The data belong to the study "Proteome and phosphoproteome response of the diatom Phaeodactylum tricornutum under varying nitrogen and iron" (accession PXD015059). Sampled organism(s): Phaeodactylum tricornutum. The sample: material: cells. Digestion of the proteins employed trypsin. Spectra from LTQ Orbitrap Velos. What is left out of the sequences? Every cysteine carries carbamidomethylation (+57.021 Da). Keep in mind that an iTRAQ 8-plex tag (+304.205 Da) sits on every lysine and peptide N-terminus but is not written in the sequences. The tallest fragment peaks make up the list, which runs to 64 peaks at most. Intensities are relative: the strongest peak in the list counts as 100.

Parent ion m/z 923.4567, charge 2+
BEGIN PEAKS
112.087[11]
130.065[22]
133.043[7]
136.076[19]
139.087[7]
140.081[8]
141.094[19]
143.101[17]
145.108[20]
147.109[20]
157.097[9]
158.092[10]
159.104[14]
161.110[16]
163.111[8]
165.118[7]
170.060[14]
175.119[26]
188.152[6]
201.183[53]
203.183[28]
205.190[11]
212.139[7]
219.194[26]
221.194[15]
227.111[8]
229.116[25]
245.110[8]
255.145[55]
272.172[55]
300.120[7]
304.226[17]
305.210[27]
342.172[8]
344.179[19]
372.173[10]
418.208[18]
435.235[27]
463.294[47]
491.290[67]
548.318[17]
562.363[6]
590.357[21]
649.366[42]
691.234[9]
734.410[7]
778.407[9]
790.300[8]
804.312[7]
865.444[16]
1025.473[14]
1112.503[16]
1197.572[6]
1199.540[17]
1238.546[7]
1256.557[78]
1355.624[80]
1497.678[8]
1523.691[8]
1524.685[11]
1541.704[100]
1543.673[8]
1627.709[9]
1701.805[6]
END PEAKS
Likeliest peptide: WVGSSCSETLYPR, probability 0.99
Molecular formula: C74[13C]7H124N21[15N]O25S; Error: -2.5 ppm; Share of listed intensity explained: 56%; Bonds covered: 12 of 12; Protein match: Glutathione S-transferase (PTTT1_LOCUS40471, A0A8J9XAF6); Taxon: Phaeodactylum tricornutum; Order not fixed by the main ion series: none
Marked peaks:
112.087,immonium R-NH3
133.043,immonium C(cam)
136.076,immonium Y
157.097,internal VG
158.092,y1-NH3
175.119,y1
255.145,y2-NH3
272.172,y2
305.210,cleaved tag
344.179,internal ETL
418.208,y3-NH3
435.235,y3
463.294,a1
491.290,b1
548.318,y4
562.363,a2
590.357,b2
649.366,y5
734.410,b4
778.407,y6
865.444,y7
1025.473,y8
1112.503,y9
1199.540,y10
1238.546,y11-H2O
1256.557,y11
1355.624,y12